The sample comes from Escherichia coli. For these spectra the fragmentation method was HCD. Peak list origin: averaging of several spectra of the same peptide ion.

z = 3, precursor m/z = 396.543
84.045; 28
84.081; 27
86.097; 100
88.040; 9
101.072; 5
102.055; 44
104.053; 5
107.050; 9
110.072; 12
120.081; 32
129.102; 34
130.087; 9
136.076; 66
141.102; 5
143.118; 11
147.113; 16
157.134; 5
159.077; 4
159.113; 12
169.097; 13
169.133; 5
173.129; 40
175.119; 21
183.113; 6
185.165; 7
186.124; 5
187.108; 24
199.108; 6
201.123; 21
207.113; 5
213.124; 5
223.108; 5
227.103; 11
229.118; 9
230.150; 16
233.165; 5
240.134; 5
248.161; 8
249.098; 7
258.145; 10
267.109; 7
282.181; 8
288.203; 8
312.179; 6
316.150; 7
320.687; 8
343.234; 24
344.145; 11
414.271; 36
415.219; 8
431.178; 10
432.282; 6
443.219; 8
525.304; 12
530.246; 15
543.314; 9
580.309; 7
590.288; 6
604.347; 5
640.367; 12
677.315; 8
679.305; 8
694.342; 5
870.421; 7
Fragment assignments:
* 147.113 = y1
* 248.161 = y2
* 432.282 = y4
* 187.108 = b2
* 415.219 = b4
* 530.246 = b5
* 129.102 = y1-H2O
* 130.087 = y1-NH3
* 230.150 = y2-H2O
* 343.234 = y3-H2O
* 414.271 = y4-H2O
* 543.314 = y5-H2O
* 640.367 = y6-H2O
* 320.687 = y6-H2O++
* 870.421 = y8-H2O
* 169.097 = b2-H2O
* 282.181 = b3-H2O
* 159.113 = a2
* 316.150 = internal SLD
* 344.145 = internal LDD
* 431.178 = internal SLDD
* 84.045 = immonium E-H2O
* 84.081 = immonium K-NH3
* 86.097 = immonium L/I
* 88.040 = immonium D
* 102.055 = immonium E
Leading candidate: VSLDDPEALTK [firm, 99%]
Modifications: none | Monoisotopic mass: 1186.6081 Da | Protein match: Carbamoyl phosphate synthase large chain (carB, P00968) | Protein positions: 413-423 | Taxon: Escherichia coli